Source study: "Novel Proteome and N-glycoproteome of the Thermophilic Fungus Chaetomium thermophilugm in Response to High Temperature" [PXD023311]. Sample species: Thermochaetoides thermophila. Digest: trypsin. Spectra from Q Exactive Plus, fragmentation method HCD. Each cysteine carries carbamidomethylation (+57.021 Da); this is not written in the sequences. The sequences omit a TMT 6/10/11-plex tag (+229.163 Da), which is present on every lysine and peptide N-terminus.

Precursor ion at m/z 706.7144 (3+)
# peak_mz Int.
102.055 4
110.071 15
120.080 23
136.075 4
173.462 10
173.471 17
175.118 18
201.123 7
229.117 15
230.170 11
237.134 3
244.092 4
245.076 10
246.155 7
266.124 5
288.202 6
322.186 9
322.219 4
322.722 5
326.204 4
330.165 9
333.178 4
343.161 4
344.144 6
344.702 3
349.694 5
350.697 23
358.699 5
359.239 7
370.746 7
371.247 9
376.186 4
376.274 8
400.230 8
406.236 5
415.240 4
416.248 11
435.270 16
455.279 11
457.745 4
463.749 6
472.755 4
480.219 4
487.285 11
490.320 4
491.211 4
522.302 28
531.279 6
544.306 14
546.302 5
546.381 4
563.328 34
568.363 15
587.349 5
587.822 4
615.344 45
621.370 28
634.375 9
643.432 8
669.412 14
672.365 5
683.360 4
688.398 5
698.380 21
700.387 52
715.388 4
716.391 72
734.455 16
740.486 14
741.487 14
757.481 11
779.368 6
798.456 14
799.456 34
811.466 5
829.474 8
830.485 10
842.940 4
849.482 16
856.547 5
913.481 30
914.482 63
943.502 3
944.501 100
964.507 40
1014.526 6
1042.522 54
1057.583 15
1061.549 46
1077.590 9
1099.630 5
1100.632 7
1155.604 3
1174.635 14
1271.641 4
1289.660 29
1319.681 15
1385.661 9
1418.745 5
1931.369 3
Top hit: WAGATIDLFDVHQLFR
Probability: 0.99
Formula: C97[13C]4H149N24[15N]O25; Mass error: -2.2 ppm; Backbone bonds with an ion: 15 of 15; Residues the ladder does not order: none
Peak labels: 175.118: y(1) +R, 322.186: y(2) +F, 435.270: y(3) +L, 563.328: y(4) +Q, 700.387: y(5) +H, 350.697: y(5)++, 799.456: y(6) +V, 400.230: y(6)++, 914.482: y(7) +D, 457.745: y(7)++, 1061.549: y(8) +F, 531.279: y(8)++, 1174.635: y(9) +L, 587.822: y(9)++, 1289.660: y(10) +D, 416.248: b(1) +W, 487.285: b(2) +A, 544.306: b(3) +G, 615.344: b(4) +A, 716.391: b(5) +T, 829.474: b(6) +I, 944.501: b(7) +D, 1057.583: b(8) +L, 1319.681: b(10) +FD, 1418.745: b(11) +V, 546.302: y(4)-NH3, 683.360: y(5)-NH3, 1271.641: y(10)-H2O, 842.940: y(15)-H2O++, 698.380: b(5)-H2O, 811.466: b(6)-H2O, 587.349: a(4), 688.398: a(5), 201.123: ID-CO internal, 229.117: ID internal, 237.134: VH internal, 266.124: HQ internal, 330.165: TID internal, 376.186: DLF internal, 480.219: DVHQ internal, 491.211: DLFD internal, 110.071: immonium H, 120.080: immonium F, 230.170: cleaved tag